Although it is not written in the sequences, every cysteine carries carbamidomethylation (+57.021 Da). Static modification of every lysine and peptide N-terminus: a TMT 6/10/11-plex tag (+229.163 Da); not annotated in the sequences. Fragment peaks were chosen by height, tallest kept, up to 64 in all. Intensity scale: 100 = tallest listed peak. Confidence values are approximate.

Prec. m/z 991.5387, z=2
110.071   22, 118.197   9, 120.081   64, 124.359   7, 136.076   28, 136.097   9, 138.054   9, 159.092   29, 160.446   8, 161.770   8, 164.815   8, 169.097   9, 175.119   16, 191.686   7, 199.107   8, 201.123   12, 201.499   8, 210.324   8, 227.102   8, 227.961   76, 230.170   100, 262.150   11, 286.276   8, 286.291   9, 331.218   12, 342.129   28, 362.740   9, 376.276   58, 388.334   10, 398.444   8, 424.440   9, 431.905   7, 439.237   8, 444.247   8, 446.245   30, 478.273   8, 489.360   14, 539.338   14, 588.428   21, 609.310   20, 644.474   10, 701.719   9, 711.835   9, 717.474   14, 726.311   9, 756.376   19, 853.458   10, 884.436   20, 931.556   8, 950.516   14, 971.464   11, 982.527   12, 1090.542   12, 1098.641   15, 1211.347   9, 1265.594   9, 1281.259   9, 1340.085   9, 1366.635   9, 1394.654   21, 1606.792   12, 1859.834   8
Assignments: 120.081 (Imm-F), 136.076 (Imm-Y), 230.170 (whole tag), 331.218 (b1), 376.276 (y1), 446.245 (b2), 489.360 (y2), 588.428 (y3), 609.310 (b3), 717.474 (y4), 756.376 (b4), 884.436 (b5), 971.464 (b6), 982.527 (parent-H2O(2+)), 1098.641 (y7), 1265.594 (b8), 1394.654 (b9), 1606.792 (b11)
Sequences that fit:
1) TDYFQSFFEVLK [99%]
Chemical formula: C90[13C]8H142N16[15N]2O25
Explained intensity: 48%
Bond coverage: 10 of 11
Source protein: polynucleotide adenylyltransferase (hrg, A0A0B4KG96)
Position in protein: 135-146
Species: Drosophila melanogaster
Residues the ladder does not order: none

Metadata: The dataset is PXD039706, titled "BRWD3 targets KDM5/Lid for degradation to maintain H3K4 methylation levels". The biological source of the sample is Drosophila melanogaster. Enzyme: trypsin. Data were collected with HCD fragmentation on Orbitrap Fusion.